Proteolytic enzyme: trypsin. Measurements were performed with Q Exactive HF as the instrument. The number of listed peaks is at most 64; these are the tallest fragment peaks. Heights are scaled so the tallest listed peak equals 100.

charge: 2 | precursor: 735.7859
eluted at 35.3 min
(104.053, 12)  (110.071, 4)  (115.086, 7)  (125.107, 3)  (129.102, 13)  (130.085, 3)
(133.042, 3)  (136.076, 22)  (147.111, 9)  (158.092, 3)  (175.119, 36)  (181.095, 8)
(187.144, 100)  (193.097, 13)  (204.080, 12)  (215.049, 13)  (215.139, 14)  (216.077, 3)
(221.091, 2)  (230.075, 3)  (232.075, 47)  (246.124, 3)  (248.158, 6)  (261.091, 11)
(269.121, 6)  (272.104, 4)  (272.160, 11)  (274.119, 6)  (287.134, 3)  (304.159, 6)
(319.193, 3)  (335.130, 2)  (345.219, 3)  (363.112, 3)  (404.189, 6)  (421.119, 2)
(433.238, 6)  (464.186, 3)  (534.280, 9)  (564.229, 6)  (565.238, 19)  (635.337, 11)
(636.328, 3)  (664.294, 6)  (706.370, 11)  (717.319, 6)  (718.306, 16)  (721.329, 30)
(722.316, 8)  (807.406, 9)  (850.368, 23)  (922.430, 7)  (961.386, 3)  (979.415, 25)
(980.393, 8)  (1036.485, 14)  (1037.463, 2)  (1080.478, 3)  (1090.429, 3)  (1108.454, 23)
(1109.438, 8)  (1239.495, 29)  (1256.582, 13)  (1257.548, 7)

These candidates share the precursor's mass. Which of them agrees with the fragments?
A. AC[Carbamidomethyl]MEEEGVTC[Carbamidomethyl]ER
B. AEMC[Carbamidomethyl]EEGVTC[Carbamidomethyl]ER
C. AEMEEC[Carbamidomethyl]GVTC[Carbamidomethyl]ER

A
Matched b and y ions by option: 11 for A, 7 for B and 5 for C.

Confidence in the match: secure
Identified fragments:
| m/z | ion |
|---|---|
| 175.119 | y1 |
| 304.159 | y2 |
| 464.186 | y3 |
| 565.238 | y4 |
| 721.329 | y6 |
| 850.368 | y7 |
| 979.415 | y8 |
| 1108.454 | y9 |
| 1239.495 | y10 |
| 232.075 | b2 |
| 363.112 | b3 |
| 158.092 | y1-NH3 |
| 287.134 | y2-NH3 |
| 204.080 | a2 |
| 421.119 | int C[Carbamidomethyl]ME |
| 104.053 | immonium M |
| 133.042 | immonium C(cam) |